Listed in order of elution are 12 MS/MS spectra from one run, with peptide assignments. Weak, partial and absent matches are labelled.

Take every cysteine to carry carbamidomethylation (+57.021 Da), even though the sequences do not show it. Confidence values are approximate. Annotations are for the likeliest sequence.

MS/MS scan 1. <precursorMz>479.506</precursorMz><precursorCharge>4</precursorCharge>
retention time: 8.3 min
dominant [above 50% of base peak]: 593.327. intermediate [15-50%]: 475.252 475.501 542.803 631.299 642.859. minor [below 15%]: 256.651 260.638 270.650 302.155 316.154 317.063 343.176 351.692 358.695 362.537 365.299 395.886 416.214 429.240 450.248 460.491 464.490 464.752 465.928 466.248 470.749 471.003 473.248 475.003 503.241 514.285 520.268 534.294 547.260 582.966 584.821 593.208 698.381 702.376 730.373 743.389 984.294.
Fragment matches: y5 (547.26) | y7 (743.39) | y8^2 (450.25) | y9^2 (514.29) | y10^2 (542.80) | y11^2 (593.33) | y11^3 (395.89) | y12^2 (642.86) | b4 (503.24) | b5 (631.30) | b5^2 (316.15) | b6 (730.37) | b7^2 (416.21) | y10-NH3^2 (534.29) | y11-NH3^2 (584.82) | y13-NH3^2 (698.38) | a6 (702.38) | precursor-H2O^4 (475.00) | precursor-NH3^4 (475.25) | precursor-NH3^4+i (475.50)
Candidate peptides: {"SRVCQVTGKRPVSGNNR": "very high, 99%"}

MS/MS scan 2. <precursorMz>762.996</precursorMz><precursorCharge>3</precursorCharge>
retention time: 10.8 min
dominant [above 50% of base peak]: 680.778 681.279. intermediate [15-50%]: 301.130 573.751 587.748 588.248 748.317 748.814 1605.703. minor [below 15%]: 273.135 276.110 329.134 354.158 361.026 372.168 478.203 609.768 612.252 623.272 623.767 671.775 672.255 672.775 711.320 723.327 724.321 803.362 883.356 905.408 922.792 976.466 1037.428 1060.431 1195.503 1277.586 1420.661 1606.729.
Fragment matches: y4 (478.20) | b10 (1195.50)
Candidate peptides: {"DALEMCYQAIDQGASGVDMGR": "low, 50%", "something unlisted": "low, 50%"}

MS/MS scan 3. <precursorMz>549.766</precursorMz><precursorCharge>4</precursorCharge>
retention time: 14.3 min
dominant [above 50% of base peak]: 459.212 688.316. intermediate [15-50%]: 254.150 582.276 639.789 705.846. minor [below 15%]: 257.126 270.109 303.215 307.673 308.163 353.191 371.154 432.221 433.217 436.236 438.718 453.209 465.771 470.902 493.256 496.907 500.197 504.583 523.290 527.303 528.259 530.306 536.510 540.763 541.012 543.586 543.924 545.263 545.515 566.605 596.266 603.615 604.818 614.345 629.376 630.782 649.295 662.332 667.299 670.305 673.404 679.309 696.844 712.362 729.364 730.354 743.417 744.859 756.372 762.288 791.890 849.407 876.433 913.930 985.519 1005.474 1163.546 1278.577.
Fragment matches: y3 (432.22) | y5 (673.40) | y7^2 (465.77) | y8^2 (523.29) | y9^2 (604.82) | y10^2 (662.33) | y11^2 (705.85) | y11^3 (470.90) | y12^2 (756.37) | y12^3 (504.58) | y13^2 (791.89) | y13^3 (528.26) | y14^2 (849.41) | y14^3 (566.61) | y15^2 (913.93) | b2 (257.13) | y4-H2O (527.30) | y11-H2O^2 (696.84) | b5-H2O (596.27) | b6-H2O (667.30) | precursor-H2O^4 (545.26) | precursor-NH3^4 (545.52)
Candidate peptides: {"QQIEDATSDYDKEKLQER": "very high, 99%"}
Further peaks fit a co-eluting peptide: GTLPDGTEFDSSHKR (3+), giving y2 (303.22) | y6 (729.36) | y7 (876.43) | y8 (1005.47) | y10 (1163.55) | y11 (1278.58)

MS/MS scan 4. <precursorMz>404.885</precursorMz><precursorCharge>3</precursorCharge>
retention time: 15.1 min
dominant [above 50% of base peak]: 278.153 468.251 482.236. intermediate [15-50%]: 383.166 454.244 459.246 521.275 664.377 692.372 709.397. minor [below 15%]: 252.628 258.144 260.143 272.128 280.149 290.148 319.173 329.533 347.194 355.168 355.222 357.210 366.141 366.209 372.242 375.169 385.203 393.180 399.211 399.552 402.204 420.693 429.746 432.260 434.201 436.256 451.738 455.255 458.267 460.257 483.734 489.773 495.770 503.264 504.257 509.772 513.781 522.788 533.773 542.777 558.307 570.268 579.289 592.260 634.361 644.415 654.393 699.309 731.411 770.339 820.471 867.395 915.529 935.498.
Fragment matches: y5 (521.28) | y6 (634.36) | b5 (579.29) | b5^2 (290.15) | b6 (692.37) | b9^2 (460.26) | b10^2 (533.77) | y5-NH3^2 (252.63) | b9-NH3^2 (451.74) | a6 (664.38) | precursor-NH3^3 (399.21)
Candidate peptides: {"HNVDILVGAM[Oxidation]K": "high, 90%"}

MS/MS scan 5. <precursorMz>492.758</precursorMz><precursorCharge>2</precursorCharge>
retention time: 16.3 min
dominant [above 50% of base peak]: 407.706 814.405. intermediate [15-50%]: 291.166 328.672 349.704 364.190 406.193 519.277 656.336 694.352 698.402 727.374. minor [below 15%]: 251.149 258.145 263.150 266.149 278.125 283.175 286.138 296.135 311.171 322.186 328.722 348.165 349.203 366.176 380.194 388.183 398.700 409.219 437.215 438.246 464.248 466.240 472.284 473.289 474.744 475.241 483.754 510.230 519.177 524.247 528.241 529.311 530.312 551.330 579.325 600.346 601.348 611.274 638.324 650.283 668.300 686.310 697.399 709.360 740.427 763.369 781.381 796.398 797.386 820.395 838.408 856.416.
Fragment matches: no assignments
Candidate peptides: unidentified
Part of the spectrum fits: GDLPAGPVTR (2+), giving b3 (286.14) | y4 (472.28) | y5 (529.31) | y6 (600.35) | y7 (697.40)

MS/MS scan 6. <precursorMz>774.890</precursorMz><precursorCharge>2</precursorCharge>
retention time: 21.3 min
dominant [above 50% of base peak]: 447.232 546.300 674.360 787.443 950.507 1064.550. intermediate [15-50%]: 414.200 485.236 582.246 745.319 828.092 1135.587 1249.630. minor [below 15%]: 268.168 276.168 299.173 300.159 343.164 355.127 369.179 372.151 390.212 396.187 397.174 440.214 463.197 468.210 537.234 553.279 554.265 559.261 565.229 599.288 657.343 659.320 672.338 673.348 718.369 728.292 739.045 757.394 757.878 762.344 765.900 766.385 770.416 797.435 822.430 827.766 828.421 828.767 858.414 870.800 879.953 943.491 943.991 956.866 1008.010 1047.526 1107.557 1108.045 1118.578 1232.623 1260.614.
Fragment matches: y2 (276.17) | y3 (390.21) | y4 (447.23) | y5 (546.30) | y6 (674.36) | y7 (787.44) | y8 (950.51) | y9 (1064.55) | y10 (1135.59) | y11 (1249.63) | b3 (300.16) | b4 (414.20) | b5 (485.24) | b7 (762.34) | y7-NH3 (770.42) | y9-NH3 (1047.53) | y12-NH3^2 (673.35) | b4-H2O (396.19) | b4-NH3 (397.17) | b5-NH3 (468.21) | b7-NH3 (745.32) | precursor-NH3^2 (766.39) | int LNA (299.17) | int DLN (343.16) | int NANY (463.20)
Candidate peptides: {"ADLNANYIQVGNTR": "very high, 99%"}

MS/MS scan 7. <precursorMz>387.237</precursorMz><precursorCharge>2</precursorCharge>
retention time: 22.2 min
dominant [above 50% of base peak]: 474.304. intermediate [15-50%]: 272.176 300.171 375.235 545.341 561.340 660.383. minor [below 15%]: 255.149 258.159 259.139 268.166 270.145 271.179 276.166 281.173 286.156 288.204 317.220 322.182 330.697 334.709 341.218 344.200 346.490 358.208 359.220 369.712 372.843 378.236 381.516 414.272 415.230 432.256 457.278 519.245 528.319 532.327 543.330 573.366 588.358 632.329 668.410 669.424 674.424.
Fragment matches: y2 (288.20) | y3 (375.24) | y4 (432.26) | y5 (545.34) | b3 (341.22) | y2-NH3 (271.18) | y3-NH3 (358.21) | y4-NH3 (415.23) | y5-NH3 (528.32)
Candidate peptides: {"NILGSLR selected as M+1": "very low, 30%", "IGPFIAR": "very low, 25%", "something unlisted": "low, 45%"}
More than one sequence is compatible with the scan.

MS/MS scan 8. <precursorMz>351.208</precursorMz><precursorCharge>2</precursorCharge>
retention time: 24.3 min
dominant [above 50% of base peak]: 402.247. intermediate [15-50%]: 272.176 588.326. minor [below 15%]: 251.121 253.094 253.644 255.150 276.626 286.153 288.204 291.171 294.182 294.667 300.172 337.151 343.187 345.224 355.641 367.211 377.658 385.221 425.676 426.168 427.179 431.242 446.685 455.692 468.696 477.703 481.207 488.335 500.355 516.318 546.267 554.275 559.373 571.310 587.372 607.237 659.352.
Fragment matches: no assignments
Candidate peptides: unidentified

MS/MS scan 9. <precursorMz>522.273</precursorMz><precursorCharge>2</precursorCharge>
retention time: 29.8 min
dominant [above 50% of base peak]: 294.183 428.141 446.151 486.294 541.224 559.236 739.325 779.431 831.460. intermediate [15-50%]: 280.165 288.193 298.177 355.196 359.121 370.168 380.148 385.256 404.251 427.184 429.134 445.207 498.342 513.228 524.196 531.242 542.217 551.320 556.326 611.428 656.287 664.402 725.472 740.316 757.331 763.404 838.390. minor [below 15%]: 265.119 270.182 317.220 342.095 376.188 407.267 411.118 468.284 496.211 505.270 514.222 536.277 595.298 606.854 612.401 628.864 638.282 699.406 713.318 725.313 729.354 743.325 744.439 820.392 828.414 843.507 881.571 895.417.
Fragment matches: y4 (551.32) | y5 (664.40) | y6 (779.43) | b2 (265.12) | b3 (380.15)
Candidate peptides: {"TYDLQYIK": "high, 90%"}

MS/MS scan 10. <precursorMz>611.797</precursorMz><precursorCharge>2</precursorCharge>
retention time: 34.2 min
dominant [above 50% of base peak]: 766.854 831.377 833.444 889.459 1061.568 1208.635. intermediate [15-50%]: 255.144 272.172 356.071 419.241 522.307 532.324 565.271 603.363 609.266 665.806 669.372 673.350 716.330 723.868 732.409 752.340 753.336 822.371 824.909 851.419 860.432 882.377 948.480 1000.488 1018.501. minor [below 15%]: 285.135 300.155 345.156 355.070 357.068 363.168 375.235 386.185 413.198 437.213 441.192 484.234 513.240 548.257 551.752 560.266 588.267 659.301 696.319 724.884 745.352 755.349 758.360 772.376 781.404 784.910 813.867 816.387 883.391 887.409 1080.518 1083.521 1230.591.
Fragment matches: no assignments
Candidate peptides: unidentified
Part of the spectrum fits: IAAMTHFLDTEALFPR (3+), giving y2 (272.17) | y3 (419.24) | y4 (532.32) | y5 (603.36) | b7 (772.38) | y8 (948.48) | b9 (1000.49) | y9 (1061.57) | y10 (1208.64)

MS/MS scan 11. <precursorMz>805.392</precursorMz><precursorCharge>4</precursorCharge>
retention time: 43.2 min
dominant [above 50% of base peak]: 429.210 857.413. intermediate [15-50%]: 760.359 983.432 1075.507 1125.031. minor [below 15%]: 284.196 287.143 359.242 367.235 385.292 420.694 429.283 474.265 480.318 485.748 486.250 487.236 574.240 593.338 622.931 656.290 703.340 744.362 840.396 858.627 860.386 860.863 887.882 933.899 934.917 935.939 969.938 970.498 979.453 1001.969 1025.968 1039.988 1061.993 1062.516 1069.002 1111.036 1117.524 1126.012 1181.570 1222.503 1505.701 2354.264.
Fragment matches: y6 (760.36) | y7^2 (429.21) | y8 (970.50) | y8^2 (485.75) | y19^2 (1117.52) | b8 (857.41) | b20^2 (1125.03) | b21^2 (1181.57) | y7-NH3 (840.40) | y7-NH3^2 (420.69)
Candidate peptides: {"EYPAGEPIKINDM[Oxidation]EIAAVYQLPIDMEPR": "very low, 35%", "EYPAGEPIKINDM[Oxidation]EIAAVYLQPIDMEPR": "very low, 25%", "something unlisted": "low, 40%"}
The peaks leave doubt about the order of one residue pair.

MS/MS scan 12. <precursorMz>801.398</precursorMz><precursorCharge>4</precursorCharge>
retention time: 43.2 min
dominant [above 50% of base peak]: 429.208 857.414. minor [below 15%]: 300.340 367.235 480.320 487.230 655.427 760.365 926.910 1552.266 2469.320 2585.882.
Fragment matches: y6 (760.37) | y7^2 (429.21) | b8 (857.41)
Candidate peptides: {"EYPAGEPIKINDMEIAAVYLQPIDMEPR": "low, 60%", "something unlisted": "low, 40%"}

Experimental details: Protease used: trypsin. The mass spectrometer used was Orbitrap Exploris 480, with HCD as the fragmentation method.